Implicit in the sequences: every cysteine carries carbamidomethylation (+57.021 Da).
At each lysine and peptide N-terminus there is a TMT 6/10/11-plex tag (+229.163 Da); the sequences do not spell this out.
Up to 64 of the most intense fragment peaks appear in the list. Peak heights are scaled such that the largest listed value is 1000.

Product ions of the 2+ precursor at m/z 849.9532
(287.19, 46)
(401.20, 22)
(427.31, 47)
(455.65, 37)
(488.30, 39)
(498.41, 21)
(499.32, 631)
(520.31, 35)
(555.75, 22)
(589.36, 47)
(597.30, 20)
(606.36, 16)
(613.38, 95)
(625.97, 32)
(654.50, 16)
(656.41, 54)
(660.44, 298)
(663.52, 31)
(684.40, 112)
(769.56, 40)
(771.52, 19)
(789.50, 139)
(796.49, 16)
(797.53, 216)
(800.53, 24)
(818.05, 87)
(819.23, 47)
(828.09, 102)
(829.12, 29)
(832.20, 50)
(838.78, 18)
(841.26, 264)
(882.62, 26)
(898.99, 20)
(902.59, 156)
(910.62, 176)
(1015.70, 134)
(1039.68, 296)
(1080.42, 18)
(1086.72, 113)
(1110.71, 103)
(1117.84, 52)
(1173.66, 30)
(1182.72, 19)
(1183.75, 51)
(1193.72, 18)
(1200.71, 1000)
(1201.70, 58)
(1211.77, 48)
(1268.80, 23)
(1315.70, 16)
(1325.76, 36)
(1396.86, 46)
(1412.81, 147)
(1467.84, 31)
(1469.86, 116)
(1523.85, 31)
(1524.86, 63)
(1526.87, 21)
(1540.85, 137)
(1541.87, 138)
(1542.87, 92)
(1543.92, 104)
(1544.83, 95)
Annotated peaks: 287.19 b1, 488.30 y6, 499.32 b3, 589.36 y7, 613.38 b4, 656.41 a5, 660.44 y8, 684.40 b5, 769.56 a6, 771.52 y9-H2O, 789.50 y9, 797.53 b6, 841.26 precursor-H2O++, 882.62 a7, 902.59 y10, 910.62 b7, 1015.70 y11, 1039.68 b8, 1086.72 y12, 1110.71 b9, 1182.72 y13-H2O, 1193.72 b10-H2O, 1200.71 y13, 1201.70 y13 13C, 1211.77 b10, 1268.80 b11, 1325.76 b12, 1396.86 b13, 1412.81 y15, 1467.84 b14, 1524.86 b15
Peptide call: GPDNALLEATGGAAGR (99%)
Modifications: only the fixed ones | Share of listed intensity explained: 74% | Protein match: BTB/POZ domain-containing adapter for CUL3-mediated RhoA degradation protein 3 (KCTD10, Q9H3F6) | Residues: 266-281 | Species: Homo sapiens | Measured neutral mass: 1697.892 Da

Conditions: Origin (species): Homo sapiens. The proteins underwent trypsin digestion. Instrument used: Orbitrap Fusion Lumos. Fragmentation used: CID. Expect fragment mass errors of up to 0.5 m/z.